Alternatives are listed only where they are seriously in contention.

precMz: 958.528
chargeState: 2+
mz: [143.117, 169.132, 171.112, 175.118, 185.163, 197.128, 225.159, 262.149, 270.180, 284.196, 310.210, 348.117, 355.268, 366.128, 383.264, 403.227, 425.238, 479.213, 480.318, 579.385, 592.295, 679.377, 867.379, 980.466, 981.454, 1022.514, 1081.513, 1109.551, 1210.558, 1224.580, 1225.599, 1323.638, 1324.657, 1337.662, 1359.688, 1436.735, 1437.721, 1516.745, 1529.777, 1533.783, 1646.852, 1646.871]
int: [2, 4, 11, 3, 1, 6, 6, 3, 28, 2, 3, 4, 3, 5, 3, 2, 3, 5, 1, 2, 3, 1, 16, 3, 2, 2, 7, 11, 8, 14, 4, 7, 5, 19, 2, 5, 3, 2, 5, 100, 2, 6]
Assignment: VAVLPVIDSTNQYLLDR
Posterior probability: 99%
Other possibilities: nothing close
Modified residues: none
Elemental formula: C86H142N22O27
Theoretical neutral mass: 1915.0415 Da
Explained intensity: 72%
Bonds covered: 11 of 16
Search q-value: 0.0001
Taxon: Escherichia coli
Neutral mass: 1915.041 Da
Cleavage: one end was not made by the enzyme
Ion assignments:
175.118	y1
403.227	y3
679.377	y5
1022.514	y8
1109.551	y9
1224.580	y10
1337.662	y11
1436.735	y12
1533.783	y13
1646.871	y14
171.112	b2
270.180	b3
383.264	b4
480.318	b5
579.385	b6
1516.745	y13-NH3
143.117	a2
355.268	a4
169.132	PV-CO internal
197.128	PV internal
284.196	AVL internal
310.210	VLP internal
425.238	PVID internal

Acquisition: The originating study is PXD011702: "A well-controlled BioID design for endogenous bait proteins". Sample origin: Homo sapiens. Conditions of this sample: strain: HCT116; material: cells; treatment: doxorubicin and biotin; dose: doxorubicin 1 µM; biotin 50 µM; time: 24 h; medium: McCoy's 5A with dialyzed FBS; extract: streptavidin enrichment of biotinylated proteins. Proteins were subjected to digestion with trypsin. The spectra were recorded on Q Exactive. Peaks come from MaxQuant's processed lists, in which most multiply charged fragments are given as 1+.